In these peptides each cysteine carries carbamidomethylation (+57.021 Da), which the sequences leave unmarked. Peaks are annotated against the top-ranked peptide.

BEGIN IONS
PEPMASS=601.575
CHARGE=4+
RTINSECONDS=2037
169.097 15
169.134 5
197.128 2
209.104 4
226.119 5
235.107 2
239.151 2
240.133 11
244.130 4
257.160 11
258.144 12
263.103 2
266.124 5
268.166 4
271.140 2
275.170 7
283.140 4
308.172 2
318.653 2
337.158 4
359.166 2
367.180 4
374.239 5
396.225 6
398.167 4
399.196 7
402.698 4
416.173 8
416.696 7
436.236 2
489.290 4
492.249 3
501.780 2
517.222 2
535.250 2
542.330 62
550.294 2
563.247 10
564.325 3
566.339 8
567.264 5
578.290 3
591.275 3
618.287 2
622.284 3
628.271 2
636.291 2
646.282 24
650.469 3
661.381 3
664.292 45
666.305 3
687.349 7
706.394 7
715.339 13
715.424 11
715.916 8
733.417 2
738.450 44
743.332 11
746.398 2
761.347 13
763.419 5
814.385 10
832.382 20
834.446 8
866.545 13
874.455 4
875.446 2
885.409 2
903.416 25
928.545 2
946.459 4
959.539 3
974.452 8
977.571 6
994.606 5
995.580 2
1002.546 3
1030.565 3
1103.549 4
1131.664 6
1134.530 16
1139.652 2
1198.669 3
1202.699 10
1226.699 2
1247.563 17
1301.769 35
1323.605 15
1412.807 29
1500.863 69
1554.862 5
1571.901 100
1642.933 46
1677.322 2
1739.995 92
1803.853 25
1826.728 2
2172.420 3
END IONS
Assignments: 275.170 = y2; 374.239 = y3; 542.330 = y5; 738.450 = y7; 866.545 = y8; 994.606 = y9; 1131.664 = y10; 566.339 = y10++; 1202.699 = y11; 1301.769 = y12; 715.424 = y13++; 1500.863 = y14; 1571.901 = y15; 1642.933 = y16; 1739.995 = y17; 416.173 = b4; 563.247 = b5; 664.292 = b6; 761.347 = b7; 832.382 = b8; 416.696 = b8++; 903.416 = b9; 974.452 = b10; 257.160 = y2-H2O; 258.144 = y2-NH3; 977.571 = y9-NH3; 489.290 = y9-NH3++; 1412.807 = y13-NH3; 1554.862 = y15-NH3; 283.140 = b3-H2O; 398.167 = b4-H2O; 646.282 = b6-H2O; 743.332 = b7-H2O; 885.409 = b9-H2O; 535.250 = a5; 946.459 = a10; 169.097 = int PA; 169.134 = int PV-CO; 197.128 = int PV; 209.104 = int AH; 235.107 = int DF-CO; 240.133 = int PAA; 244.130 = int DK; 263.103 = int DF; 266.124 = int HQ; 268.166 = int VPA; 271.140 = int AAQ; 308.172 = int VAH; 396.225 = int PAVQ
Candidate sequences:
* GDKDFTPAAAQVAHQKPVPAVQK, probability 99%
Formula: C107H171N31O32
Bonds covered: 16 of 22
Neutral mass: 2402.271 Da
Order not fixed by the main ion series: G1-D4, P17-V18, P19-A20, Q22-K23

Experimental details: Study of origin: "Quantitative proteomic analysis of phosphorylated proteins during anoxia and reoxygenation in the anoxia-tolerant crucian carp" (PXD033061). The sample material stems from Carassius carassius. Sample conditions: material: brain; extract: phosphopeptides (TiO2 enrichment). The protein sample was treated with trypsin for digestion. The instrument in this experiment was Q Exactive.